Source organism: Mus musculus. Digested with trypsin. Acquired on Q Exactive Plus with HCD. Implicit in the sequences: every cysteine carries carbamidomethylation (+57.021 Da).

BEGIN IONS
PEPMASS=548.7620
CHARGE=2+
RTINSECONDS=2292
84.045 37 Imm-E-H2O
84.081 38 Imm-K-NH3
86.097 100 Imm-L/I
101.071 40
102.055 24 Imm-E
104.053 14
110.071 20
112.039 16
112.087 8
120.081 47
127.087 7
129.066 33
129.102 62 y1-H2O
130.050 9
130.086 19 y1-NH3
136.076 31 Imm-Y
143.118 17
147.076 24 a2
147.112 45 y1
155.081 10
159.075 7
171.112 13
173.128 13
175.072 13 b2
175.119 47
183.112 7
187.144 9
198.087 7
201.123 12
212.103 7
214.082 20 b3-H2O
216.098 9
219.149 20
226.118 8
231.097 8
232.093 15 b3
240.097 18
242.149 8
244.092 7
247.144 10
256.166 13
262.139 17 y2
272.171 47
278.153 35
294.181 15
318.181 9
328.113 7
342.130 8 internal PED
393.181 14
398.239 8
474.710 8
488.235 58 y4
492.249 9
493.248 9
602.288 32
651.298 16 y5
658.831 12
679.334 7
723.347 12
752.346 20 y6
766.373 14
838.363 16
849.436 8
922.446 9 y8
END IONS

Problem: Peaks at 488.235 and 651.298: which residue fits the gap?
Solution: The separation is 163.063, consistent with tyrosine (Y) at residue mass 163.063.

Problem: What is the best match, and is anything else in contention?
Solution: {"SSGLTYPEDK": "high, 99%"}

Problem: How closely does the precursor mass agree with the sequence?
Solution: The calculated value is m/z 548.7615, and the resulting error is +0.9 ppm.